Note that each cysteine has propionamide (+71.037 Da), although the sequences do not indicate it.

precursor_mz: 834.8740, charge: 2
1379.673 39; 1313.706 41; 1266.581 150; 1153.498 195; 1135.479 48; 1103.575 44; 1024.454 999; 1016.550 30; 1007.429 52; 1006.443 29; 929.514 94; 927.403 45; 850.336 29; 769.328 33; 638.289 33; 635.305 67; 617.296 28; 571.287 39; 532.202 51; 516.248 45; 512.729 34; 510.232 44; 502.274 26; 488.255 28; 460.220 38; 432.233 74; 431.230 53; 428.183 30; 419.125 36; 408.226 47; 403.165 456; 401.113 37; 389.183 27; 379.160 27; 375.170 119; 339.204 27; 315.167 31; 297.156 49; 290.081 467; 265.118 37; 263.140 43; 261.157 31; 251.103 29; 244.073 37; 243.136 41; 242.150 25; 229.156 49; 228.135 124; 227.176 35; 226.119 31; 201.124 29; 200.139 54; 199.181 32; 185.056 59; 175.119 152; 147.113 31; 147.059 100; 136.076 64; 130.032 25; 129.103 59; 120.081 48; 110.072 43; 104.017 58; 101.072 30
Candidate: CDILEPGTMQGYDR (0.99)
Chemical formula: C69H109N19O25S2; Share of listed intensity explained: 65%; Bonds covered: 9 of 13; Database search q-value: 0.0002; Order not fixed by the main ion series: C1-D2, G7-T8, G11-D13
Assigned peaks: Imm-Q 101.072, Imm-Y 136.076, a1 147.059, y1 175.119, internal-IL-CO 199.181, internal-IL 227.176, internal-LE 243.136, b2 290.081, a3 375.170, b3 403.165, a4 488.255, y4 510.232, y9^2 512.729, b4 516.248, y5 638.289, y6 769.328, y8 927.403, y9-H2O 1006.443, y9-NH3 1007.429, y9 1024.454, y10-H2O 1135.479, y10 1153.498, y11 1266.581, y12 1379.673

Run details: The digestion used trypsin. Analysis was carried out on Q Exactive.